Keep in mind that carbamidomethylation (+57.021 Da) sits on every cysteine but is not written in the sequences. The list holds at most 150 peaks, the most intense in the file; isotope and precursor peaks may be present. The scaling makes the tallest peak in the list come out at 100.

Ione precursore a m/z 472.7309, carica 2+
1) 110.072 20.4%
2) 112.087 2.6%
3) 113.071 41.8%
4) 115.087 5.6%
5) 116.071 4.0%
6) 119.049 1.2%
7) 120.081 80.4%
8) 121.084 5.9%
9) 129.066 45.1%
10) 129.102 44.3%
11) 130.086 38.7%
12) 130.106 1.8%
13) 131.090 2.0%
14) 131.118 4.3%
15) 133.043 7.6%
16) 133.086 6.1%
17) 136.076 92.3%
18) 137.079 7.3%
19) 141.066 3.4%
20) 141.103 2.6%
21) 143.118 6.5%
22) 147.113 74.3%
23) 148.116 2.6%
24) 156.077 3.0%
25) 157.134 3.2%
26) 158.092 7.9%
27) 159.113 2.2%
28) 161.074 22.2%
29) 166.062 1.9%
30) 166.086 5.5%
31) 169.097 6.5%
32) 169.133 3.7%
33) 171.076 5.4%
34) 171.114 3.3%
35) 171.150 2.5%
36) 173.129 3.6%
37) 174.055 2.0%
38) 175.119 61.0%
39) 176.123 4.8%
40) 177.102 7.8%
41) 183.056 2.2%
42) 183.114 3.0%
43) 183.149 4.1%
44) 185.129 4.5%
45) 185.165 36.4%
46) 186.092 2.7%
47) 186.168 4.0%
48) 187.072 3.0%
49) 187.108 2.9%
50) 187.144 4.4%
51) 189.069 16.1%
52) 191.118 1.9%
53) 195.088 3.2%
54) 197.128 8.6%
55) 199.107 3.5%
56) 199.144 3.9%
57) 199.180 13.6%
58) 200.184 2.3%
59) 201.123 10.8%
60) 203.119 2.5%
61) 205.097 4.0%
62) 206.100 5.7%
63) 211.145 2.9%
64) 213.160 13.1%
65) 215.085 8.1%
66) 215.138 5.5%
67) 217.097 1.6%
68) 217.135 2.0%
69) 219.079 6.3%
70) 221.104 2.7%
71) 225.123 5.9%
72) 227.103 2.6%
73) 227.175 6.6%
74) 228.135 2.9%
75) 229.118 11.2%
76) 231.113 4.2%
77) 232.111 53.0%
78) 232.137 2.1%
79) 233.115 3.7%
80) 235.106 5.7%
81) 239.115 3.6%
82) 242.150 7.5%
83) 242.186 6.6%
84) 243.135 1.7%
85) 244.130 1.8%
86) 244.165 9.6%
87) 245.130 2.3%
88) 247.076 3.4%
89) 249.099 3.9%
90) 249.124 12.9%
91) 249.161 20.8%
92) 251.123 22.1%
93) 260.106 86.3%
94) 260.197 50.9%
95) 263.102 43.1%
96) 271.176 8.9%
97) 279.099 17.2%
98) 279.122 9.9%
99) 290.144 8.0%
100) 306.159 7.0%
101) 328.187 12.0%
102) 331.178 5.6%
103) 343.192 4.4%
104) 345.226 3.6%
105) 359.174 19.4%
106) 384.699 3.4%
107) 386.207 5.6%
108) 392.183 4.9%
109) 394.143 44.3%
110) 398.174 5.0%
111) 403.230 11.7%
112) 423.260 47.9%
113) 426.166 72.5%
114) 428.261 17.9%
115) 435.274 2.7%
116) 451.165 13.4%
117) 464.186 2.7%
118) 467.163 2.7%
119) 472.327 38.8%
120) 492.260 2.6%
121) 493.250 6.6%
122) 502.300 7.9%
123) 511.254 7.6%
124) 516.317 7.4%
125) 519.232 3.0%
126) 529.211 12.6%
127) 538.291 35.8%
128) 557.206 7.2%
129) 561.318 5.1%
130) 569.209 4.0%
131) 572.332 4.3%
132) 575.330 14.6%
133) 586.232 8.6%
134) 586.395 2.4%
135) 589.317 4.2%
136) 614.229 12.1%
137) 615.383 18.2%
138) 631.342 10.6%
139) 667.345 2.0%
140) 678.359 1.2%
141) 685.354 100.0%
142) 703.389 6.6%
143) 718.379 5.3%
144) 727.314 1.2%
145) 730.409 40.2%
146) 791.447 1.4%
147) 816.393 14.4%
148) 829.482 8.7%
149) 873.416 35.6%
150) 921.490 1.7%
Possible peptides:
  AGMFDYIK (50%)
  AGMFDYLK (50%)
The I/L forms fit the peaks equally well.
Precursor neutral mass: 943.447 Da
Ions assigned, taking the likeliest candidate: 120.081 immonium F, 121.084 immonium F 13C, 129.066 b2, 129.102 y1-H2O, 130.086 y1-NH3, 130.106 y1-H2O 13C, 131.090 y1-NH3 13C, 136.076 immonium Y, 137.079 immonium Y 13C, 147.113 y1, 148.116 y1 13C, 161.074 int. GM-CO, 189.069 int. GM, 232.111 a3, 233.115 a3 13C, 235.106 int. FD-CO, 242.186 y2-H2O, 260.106 b3, 260.197 y2, 263.102 int. FD, 279.099 int. DY, 392.183 int. DYI, 394.143 int. MFD, 423.260 y3, 426.166 int. FDY, 451.165 int. GMFD, 538.291 y4, 557.206 int. MFDY, 667.345 y5-H2O, 685.354 y5, 816.393 y6, 873.416 y7

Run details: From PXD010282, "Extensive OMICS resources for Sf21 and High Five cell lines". The study covers Spodoptera frugiperda and Trichoplusia ni. Sample conditions: strain: Sf21; material: cells; extract: tryptic peptides, high pH reversed-phase prefractionated; method: MaxQuant Andromeda peak list, HCD FTMS. Proteins were proteolysed with trypsin. Fragment m/z values are singly charged equivalents where a charge could be assigned, and as recorded otherwise.